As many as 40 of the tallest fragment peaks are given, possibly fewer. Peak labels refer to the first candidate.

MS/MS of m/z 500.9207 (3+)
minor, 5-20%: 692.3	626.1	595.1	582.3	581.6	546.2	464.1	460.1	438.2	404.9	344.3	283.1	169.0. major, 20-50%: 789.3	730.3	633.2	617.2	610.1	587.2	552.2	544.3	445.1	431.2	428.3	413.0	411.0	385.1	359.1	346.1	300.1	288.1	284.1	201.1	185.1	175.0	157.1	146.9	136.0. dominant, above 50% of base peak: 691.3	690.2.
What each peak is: a2 or y1-18 (157.1) | y1 (175.0) | b2 (185.1) | y3 (431.2) | b5 (544.3) | y4 (546.2) | y5 (633.2) | y6 (690.2) | y6 isotope (691.3) | y7 (789.3)
Best match: IAEVMPAVGSDQQR [99%]
Calculated monoisotopic mass: 1499.7402 Da
Explained intensity: 37%
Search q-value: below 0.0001
Protein: N-acyl-D-glucosamine 2-epimerase (Tery_5018, Q10UZ4)
Taxon: Trichodesmium erythraeum
Measured neutral mass: 1499.740 Da

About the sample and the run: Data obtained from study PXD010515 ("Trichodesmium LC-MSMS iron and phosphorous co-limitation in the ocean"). Organism: Trichodesmium erythraeum IMS101. Experimental condition: strain: IMS101. The protease used was trypsin. The measurements were made on Orbitrap Fusion. The fragment scans are low resolution (about ±0.5 m/z).